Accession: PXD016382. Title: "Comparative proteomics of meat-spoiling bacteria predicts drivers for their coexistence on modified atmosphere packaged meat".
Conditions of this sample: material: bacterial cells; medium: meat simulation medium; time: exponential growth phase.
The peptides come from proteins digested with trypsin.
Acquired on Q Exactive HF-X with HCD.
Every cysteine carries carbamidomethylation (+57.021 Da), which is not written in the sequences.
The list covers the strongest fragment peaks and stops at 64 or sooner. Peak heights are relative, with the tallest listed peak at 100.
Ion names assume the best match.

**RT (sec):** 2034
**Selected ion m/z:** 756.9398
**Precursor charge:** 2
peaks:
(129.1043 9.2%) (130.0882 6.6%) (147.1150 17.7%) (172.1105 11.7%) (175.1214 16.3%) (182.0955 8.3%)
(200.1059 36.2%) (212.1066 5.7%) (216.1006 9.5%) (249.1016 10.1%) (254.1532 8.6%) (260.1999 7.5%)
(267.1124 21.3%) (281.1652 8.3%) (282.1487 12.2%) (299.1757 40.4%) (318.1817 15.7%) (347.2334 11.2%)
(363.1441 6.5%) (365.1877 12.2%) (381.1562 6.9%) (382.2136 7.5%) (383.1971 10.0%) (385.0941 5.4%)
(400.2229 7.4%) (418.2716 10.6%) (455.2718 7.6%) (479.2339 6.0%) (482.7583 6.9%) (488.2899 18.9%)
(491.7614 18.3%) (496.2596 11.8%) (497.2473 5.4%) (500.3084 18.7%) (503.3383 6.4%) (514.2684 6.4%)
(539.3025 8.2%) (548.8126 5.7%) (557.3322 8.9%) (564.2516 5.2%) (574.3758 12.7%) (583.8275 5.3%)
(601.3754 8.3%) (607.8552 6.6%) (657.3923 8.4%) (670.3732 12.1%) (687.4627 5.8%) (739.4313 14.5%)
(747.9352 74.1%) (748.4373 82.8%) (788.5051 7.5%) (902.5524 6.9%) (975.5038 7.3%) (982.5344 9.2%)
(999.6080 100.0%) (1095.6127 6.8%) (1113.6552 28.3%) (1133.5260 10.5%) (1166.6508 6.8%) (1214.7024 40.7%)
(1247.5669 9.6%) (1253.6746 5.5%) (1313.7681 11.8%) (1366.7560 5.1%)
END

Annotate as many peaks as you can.
  175.1214 y1+
  503.3383 y4+
  574.3758 y5+
  687.4627 y6+
  788.5051 y7+
  902.5524 y8+
  999.6080 y9+
  500.3084 y9++
  1113.6552 y10+
  557.3322 y10++
  1214.7024 y11+
  607.8552 y11++
  1313.7681 y12+
  657.3923 y12++
  200.1059 b2+
  299.1757 b3+
  400.2229 b4+
  514.2684 b5+
  548.8126 y10-NH3++
  182.0955 b2-H2O+
  281.1652 b3-H2O+
  282.1487 b3-NH3+
  382.2136 b4-H2O+
  383.1971 b4-NH3+
  496.2596 b5-H2O+
  497.2473 b5-NH3+
  172.1105 a2+
  747.9352 prec-H2O++
  212.1066 int(NP)
  216.1006 int(TN)
  748.4373 prec-H2O++ isotope

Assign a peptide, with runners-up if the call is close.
{"QAVTNPNTIASIKR": 0.99}

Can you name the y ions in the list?
y1, y4, y5, y6, y7, y8, y9, y10, y11 and y12.

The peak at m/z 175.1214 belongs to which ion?
The peak at m/z 175.1214 is y1+: the last residue (R), charge 1+.